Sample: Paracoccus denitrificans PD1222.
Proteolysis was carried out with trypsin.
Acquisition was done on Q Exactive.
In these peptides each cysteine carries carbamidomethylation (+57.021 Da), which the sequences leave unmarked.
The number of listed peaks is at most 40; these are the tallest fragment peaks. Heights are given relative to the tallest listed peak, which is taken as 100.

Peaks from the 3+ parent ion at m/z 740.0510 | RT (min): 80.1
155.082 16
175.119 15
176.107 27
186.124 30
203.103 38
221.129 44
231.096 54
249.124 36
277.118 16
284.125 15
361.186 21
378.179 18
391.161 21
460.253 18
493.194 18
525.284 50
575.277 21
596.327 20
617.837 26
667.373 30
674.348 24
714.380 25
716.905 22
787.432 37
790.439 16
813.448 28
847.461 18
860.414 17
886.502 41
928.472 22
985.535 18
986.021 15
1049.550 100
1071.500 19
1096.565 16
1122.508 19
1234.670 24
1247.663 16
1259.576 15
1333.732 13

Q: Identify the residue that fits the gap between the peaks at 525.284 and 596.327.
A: The interval measures 71.043 and matches alanine (A), residue mass 71.037.

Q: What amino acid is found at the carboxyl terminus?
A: Arginine, symbol R.

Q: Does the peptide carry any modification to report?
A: No modification to report.

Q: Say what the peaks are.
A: 175.12 y1, 186.12 internal-GK, 221.13 a2, 249.12 b2, 277.12 internal-FE, 361.19 internal-NFV, 378.18 b3-H2O, 391.16 internal-FEN, 525.28 y5, 596.33 y6, 617.84 y12(2+), 667.37 y13(2+), 716.91 y14(2+), 790.44 y15(2+), 847.46 y16(2+), 1049.55 y10, 1234.67 y12, 1333.73 y13

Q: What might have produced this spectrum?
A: FTFENFVVGKPNELAHAAAR
Confidence: very strong, 99%
Probable second peptide in the scan: TEFDVVLVDAGANK, charge 2, m/z 739.38; its peaks: 231.10 b2, 460.25 y5, 493.19 b4, 575.28 y6, 674.35 y7, 787.43 y8, 886.50 y9, 1247.66 y12